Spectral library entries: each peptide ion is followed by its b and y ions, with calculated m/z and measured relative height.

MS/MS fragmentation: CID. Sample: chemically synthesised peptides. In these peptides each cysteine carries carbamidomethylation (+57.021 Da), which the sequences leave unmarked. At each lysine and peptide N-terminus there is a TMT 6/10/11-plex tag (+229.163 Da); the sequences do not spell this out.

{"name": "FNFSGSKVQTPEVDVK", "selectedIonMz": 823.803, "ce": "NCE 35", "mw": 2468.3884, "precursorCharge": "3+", "m_z": [376.276,377.239,458.271,475.344,491.282,572.824,590.371,613.850,638.350,663.385,689.440,725.382,727.414,777.938,782.403,800.987,844.503,869.435,873.014,890.985,915.535,916.530,940.520,990.064,998.033,1016.583,1047.086,1144.641,1226.693,1243.710,1325.762,1453.820,1554.868], "rel_int": [2289,1205,361,9516,1084,120,1806,3132,964,2890,2289,723,7953,6386,361,482,361,602,843,2409,9760,5781,1084,1566,9999,2651,4458,964,482,723,602,482,482], "label": ["y1","b1","y6^2+","y2","b2","y8^2+","y3","b7^2+","b3","b8^2+","y4","b4","b9^2+","b10^2+","b5","y10^2+","y11^2+","b6","y12^2+","b12^2+","y6","y13^2+","b13^2+","y14^2+","b14^2+","y7","y15^2+","y8","b7","y9","b8","b9","b10"]}

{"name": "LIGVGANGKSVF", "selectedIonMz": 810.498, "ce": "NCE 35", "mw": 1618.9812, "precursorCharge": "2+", "m_z": [343.254,456.338,513.360,612.428,634.908,639.374,669.450,678.424,709.445,727.958,740.487,766.466,854.530,880.509,911.551,951.546,1008.568,1107.636,1164.657,1277.741], "rel_int": [3999,3501,4299,3798,4199,200,3100,8197,500,9999,1400,1800,1300,1999,400,1400,7900,1400,7299,4199], "label": ["b1","b2","b3","b4","b9^2+","y11^2+","b5","b10^2+","y4","b11^2+","b6","y5","b7","y6","b8","y7","y8","y9","y10","y11"]}

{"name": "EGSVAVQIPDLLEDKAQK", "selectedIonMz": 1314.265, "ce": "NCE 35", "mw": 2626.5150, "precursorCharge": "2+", "m_z": [376.276,416.234,503.266,504.334,575.371,602.335,673.372,759.451,772.440,807.977,864.519,900.499,928.548,932.629,1013.583,1027.083,1047.656,1062.601,1106.651,1110.636,1126.631,1135.162,1176.699,1225.663,1289.783,1338.747,1402.867,1451.831,1517.894,1580.873,1614.947,1695.900,1728.031,1856.089,1955.158], "rel_int": [100,100,1300,400,300,2300,3501,300,3200,1400,500,7499,400,5400,5497,400,1899,300,200,200,1300,1100,1200,3701,1200,400,4299,300,400,300,9999,1800,1700,900,500], "label": ["y1","b2","b3","y2","y3","b4","b5","y9^2+","b6","y10^2+","y11^2+","b7","y12^2+","y4","b8","b15^2+","y5","b16^2+","y16^2+","b9","b17^2+","y17^2+","y6","b10","y7","b11","y8","b12","y9","b13","y10","b14","y11","y12","y13"]}

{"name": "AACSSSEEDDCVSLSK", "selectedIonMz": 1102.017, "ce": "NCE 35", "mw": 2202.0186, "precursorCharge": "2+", "m_z": [372.244,376.276,463.308,532.275,576.392,619.307,663.424,706.339,762.492,793.371,922.414,1037.550,1051.456,1152.577,1166.483,1281.619,1410.662,1441.541,1497.694,1540.609,1584.726,1627.641,1671.758,1740.725,1827.757,1831.789,1902.826], "rel_int": [700,1200,2400,1300,1000,1000,3899,1000,900,1000,9999,6098,2099,2099,6201,8700,700,1200,1100,1800,900,700,1100,800,500,500,700], "label": ["b2","y1","y2","b3","y3","b4","y4","b5","y5","b6","b7","y7","b8","y8","b9","y9","y10","b11","y11","b12","y12","b13","y13","b14","b15","y14","y15"]}

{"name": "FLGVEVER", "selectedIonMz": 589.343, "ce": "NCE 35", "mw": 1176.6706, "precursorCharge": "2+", "m_z": [175.119,304.162,377.239,403.230,490.323,532.273,547.344,631.341,646.413,688.362,775.455,801.446,874.524,1003.566], "rel_int": [2099,300,4699,4399,4699,800,2099,700,3300,3701,9999,3899,3798,6098], "label": ["y1","y2","b1","y3","b2","y4","b3","y5","b4","y6","b5","y7","b6","b7"]}

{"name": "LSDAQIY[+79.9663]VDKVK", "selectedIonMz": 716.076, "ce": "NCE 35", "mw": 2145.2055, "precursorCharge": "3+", "m_z": [343.254,376.276,416.805,430.286,474.318,475.344,523.852,545.313,616.350,645.367,701.909,744.409,801.457,832.602,836.442,857.493,858.971,885.976,902.487,947.629,1046.697,1100.523,1199.591,1289.727,1314.618], "rel_int": [1200,2199,9999,400,700,1000,300,5400,700,700,1000,1300,7499,700,1800,800,600,2600,1800,1800,200,300,200,100,2199], "label": ["b1","y1","y3^2+","b2","y4^2+","y2","y5^2+","b3","b4","y6^2+","y7^2+","b5","y9^2+","y3","b10^2+","b6","y10^2+","b11^2+","y11^2+","y4","y5","b7","b8","y6","b9"]}

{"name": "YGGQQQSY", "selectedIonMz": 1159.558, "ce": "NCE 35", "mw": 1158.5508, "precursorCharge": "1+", "m_z": [393.234,397.172,450.255,507.276,525.230,635.335,653.289,763.394,767.332,891.452,978.484], "rel_int": [3601,200,2400,3501,1700,8300,3300,9301,500,9999,5400], "label": ["b1","y3","b2","b3","y4","b4","y5","b5","y7","b6","b7"]}

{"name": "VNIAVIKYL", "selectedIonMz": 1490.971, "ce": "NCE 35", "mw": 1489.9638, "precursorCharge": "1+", "m_z": [443.282,556.366,627.403,652.423,726.471,765.507,839.555,864.576,935.613,1048.697,1162.740,1196.813,1359.876], "rel_int": [1100,2700,5898,3899,7797,2900,6401,1300,2800,900,2199,9999,3501], "label": ["b2","b3","b4","y3","b5","y4","b6","y5","y6","y7","y8","b7","b8"]}